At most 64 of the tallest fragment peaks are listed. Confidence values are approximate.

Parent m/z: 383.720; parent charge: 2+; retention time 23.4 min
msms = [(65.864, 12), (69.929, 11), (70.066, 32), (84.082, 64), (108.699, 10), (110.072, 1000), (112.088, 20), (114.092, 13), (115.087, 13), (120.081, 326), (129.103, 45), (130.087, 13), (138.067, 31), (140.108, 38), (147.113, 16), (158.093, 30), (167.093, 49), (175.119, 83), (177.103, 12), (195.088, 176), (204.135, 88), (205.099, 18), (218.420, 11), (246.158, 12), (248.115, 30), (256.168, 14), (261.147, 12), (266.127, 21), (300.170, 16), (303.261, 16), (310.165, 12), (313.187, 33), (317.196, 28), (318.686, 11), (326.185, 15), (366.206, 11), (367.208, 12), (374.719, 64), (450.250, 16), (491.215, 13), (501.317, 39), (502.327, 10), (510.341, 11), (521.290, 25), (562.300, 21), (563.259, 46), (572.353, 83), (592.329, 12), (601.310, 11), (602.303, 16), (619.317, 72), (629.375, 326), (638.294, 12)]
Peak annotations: 110.072 is imm(H), 112.088 is imm(R-NH3), 158.093 is y1-NH3, 167.093 is a2, 175.119 is y1, 195.088 is b2, 246.158 is y2, 248.115 is b3-H2O, 256.168 is internal-AK[Propionyl], 261.147 is b5++, 266.127 is b3, 300.170 is y3-NH3, 313.187 is internal-GAK[Propionyl], 317.196 is y3, 374.719 is p-H2O++, 450.250 is b4, 501.317 is y4, 521.290 is b5, 572.353 is y5, 592.329 is b6, 629.375 is y6
Assignment: HGAK[Propionyl]AAR 0.90
Chemical formula: C32H55N13O9; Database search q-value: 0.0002; From protein: 5'-AMP-activated protein kinase subunit beta-2 (PRKAB2, O43741); Taxon: Homo sapiens; Order not shown by the fragments: none

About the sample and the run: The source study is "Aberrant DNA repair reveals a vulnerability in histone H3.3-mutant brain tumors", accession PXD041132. Organism: Homo sapiens. Recorded for this sample: strain: U2OS; material: cells (histone gel bands from total extract). Digestion was done with trypsin. The instrument in this experiment was Q Exactive HF; ions were fragmented by HCD.